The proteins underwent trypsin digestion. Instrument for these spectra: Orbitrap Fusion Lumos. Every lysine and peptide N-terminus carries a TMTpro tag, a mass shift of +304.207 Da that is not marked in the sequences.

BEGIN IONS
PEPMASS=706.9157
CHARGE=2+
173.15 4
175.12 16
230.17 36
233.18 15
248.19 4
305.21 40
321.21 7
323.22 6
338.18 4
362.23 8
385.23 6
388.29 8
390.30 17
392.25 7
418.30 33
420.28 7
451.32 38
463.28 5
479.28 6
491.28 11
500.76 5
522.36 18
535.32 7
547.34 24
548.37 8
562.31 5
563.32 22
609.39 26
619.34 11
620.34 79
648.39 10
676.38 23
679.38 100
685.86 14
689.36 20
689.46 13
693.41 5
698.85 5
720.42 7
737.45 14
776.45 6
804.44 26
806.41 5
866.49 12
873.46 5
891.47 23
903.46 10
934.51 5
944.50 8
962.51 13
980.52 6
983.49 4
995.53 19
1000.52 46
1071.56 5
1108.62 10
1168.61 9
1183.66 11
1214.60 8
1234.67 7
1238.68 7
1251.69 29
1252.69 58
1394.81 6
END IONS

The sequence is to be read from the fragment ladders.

The 2+ precursor at m/z 706.9157 corresponds to a neutral mass of 1411.817 Da.

y ladder, starting at 19.018 for water plus a proton, read from the C-terminus:
y1 451.32: +432.30 = K(+304.21)
y2 522.36: +71.04 = A
y3 609.39: +87.03 = S
y4 737.45: +128.06 = Q
y5 866.49: +129.04 = E
y6 995.53: +129.04 = E
Subtracting the last y ion from MH+: 417.29 = L/I with the terminal +304.21

Reading from the N-terminal end, the b series starts at a proton (1.007):
b1 418.30: +417.29 = L/I with the terminal +304.21
b2 547.34: +129.04 = E
b3 676.38: +129.04 = E
b4 804.44: +128.06 = Q
b5 891.47: +87.03 = S
b6 962.51: +71.04 = A
Step from the last b ion to MH+ less water: 432.30 = K(+304.21)

matched_peptide = LEEQSAK; calculated_mass = 1411.817 Da. The masses do not tell L from I, so that choice is not read from the ladders.

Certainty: 99%
Peaks accounted for: 305.21 = intact tag | 390.30 = a1+ | 418.30 = b1+ | 451.32 = y1+ | 522.36 = y2+ | 547.34 = b2+ | 609.39 = y3+ | 648.39 = a3+ | 676.38 = b3+ | 720.42 = y4-NH3+ | 737.45 = y4+ | 776.45 = a4+ | 804.44 = b4+ | 866.49 = y5+ | 873.46 = b5-H2O+ | 891.47 = b5+ | 934.51 = a6+ | 944.50 = b6-H2O+ | 962.51 = b6+ | 995.53 = y6+